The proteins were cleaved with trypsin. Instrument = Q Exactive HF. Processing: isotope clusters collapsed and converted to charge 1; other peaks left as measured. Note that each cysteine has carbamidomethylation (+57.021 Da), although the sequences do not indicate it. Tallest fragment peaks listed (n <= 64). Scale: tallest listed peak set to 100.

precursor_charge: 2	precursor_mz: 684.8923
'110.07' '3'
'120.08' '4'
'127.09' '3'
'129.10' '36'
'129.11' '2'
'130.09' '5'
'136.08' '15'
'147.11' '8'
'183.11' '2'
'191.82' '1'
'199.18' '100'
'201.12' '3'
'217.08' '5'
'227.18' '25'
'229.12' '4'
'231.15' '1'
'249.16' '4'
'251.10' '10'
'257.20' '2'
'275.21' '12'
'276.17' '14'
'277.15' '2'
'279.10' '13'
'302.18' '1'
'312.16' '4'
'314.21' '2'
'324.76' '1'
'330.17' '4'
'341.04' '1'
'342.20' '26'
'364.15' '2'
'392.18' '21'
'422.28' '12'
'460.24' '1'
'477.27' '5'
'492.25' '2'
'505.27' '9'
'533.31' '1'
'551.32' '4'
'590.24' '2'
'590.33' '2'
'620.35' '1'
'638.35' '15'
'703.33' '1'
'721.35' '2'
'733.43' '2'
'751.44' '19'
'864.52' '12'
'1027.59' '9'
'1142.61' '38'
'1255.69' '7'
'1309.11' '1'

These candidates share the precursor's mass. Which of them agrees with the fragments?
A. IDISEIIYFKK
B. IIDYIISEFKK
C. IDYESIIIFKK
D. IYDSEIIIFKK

Best fit: B
The b and y ion matches total 7 for A, 13 for B, 7 for C and 7 for D.

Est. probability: 0.99
Explained peaks: 120.08 is imm F | 129.10 is y1-H2O+ | 130.09 is y1-NH3+ | 136.08 is imm Y | 147.11 is y1+ | 183.11 is int. IS-H2O | 199.18 is a2+ | 201.12 is int. IS | 217.08 is int. SE | 227.18 is b2+ | 229.12 is int. ID | 249.16 is int. YI-CO | 251.10 is int. DY-CO | 257.20 is y2-H2O+ | 275.21 is y2+ | 276.17 is int. FK | 277.15 is int. YI | 279.10 is int. DY | 312.16 is int. ISE-H2O | 314.21 is a3+ | 330.17 is int. ISE | 342.20 is b3+ | 364.15 is int. SEF | 392.18 is int. IDY | 422.28 is y3+ | 477.27 is a4+ | 492.25 is int. SEFK | 505.27 is b4+ | 533.31 is y4-H2O+ | 551.32 is y4+ | 620.35 is y5-H2O+ | 638.35 is y5+ | 733.43 is y6-H2O+ | 751.44 is y6+ | 864.52 is y7+ | 1027.59 is y8+ | 1142.61 is y9+ | 1255.69 is y10+